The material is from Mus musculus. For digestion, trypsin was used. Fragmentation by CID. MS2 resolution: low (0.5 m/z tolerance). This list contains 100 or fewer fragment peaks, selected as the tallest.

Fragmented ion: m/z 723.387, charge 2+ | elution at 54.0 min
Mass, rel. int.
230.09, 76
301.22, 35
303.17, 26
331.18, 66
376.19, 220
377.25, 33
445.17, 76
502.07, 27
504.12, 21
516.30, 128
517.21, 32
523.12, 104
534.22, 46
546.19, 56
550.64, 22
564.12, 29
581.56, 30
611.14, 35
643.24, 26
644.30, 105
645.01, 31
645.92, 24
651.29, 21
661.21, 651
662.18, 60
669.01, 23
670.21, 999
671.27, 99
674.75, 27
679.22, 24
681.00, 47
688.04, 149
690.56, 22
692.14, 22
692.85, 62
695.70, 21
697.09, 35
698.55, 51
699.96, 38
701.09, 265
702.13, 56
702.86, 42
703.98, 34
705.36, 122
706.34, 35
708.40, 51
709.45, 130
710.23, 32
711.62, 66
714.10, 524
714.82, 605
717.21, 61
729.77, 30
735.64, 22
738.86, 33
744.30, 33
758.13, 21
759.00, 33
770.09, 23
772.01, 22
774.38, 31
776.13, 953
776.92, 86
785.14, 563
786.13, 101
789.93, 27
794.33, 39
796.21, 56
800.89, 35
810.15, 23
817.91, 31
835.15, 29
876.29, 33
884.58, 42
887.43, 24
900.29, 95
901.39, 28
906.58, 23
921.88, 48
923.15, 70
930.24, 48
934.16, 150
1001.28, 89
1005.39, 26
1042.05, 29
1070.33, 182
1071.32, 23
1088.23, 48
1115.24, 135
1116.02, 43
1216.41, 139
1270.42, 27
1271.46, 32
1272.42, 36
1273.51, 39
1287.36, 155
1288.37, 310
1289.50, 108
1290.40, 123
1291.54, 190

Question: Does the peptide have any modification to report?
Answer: Yes: a TMT 6/10/11-plex tag on the N-terminus and a TMT 6/10/11-plex tag on K8.

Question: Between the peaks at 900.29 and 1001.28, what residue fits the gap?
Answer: For a gap of 100.99, the match is threonine (T), with residue mass 101.05.

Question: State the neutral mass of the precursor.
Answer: Result 1444.759 Da; calc: (m/z − 1.00728) × 2.

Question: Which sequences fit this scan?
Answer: [+229.1629]-TNTDDFFK[+229.1629]
ID confidence: almost certain
Not ruled out: none

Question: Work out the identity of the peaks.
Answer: 376.19 = y1 +K[+229.1629], 523.12 = y2 +F, 670.21 = y3 +F, 785.14 = y4 +D, 900.29 = y5 +D, 1001.28 = y6 +T, 1115.24 = y7 +N, 331.18 = b1 +[+229.1629]-T, 445.17 = b2 +N, 546.19 = b3 +T, 661.21 = b4 +D, 776.13 = b5 +D, 923.15 = b6 +F, 1070.33 = b7 +F, 643.24 = b4-H2O, 644.30 = b4-NH3, 758.13 = b5-H2O, 303.17 = a1, 714.10 = parent-H2O^2+, 377.25 = y1 isotope, 662.18 = b4 isotope, 671.27 = y3 isotope, 786.13 = y4 isotope, 901.39 = y5 isotope, 1071.32 = b7 isotope

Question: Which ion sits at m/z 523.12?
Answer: What appears at m/z 523.12 is y2, namely the last 2 residues (FK), charge 1+.